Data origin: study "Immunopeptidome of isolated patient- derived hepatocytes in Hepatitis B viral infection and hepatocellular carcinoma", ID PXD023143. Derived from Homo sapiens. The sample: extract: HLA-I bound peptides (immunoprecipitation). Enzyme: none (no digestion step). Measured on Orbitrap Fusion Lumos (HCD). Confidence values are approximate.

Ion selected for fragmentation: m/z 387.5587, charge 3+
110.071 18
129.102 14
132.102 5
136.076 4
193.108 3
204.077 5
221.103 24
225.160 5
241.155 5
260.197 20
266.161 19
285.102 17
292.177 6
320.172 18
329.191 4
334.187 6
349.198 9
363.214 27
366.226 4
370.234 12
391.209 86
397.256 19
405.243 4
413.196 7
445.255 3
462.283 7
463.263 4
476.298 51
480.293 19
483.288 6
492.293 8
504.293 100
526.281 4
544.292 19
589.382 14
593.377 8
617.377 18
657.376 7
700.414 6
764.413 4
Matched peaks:
132.102: y1+
260.197: y2+
397.256: y3+
544.292: y4+
657.376: y5+
329.191: y5++
320.172: b2+
391.209: b3+
504.293: b4+
617.377: b5+
764.413: b6+
480.293: y4-CH4SO+
526.281: y4-H2O+
593.377: y5-CH4SO+
700.414: b6-CH4SO+
292.177: a2+
363.214: a3+
476.298: a4+
589.382: a5+
366.226: parent-CH4SO+++
266.161: int(HK)
285.102: int(M[Oxidation]H)
413.196: int(M[Oxidation]HK)
110.071: imm H
136.076: imm Y
Interpretation: RYALIM[Oxidation]HKL, 0.99
Modifications: oxidation on M6
Formula: C53H89N15O12S
Monoisotopic mass: 1159.6536 Da
Bonds covered: 7 of 8
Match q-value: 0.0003
Protein match: Zinc finger and BTB domain-containing protein 11 (ZBTB11, O95625)
Protein's organism: Homo sapiens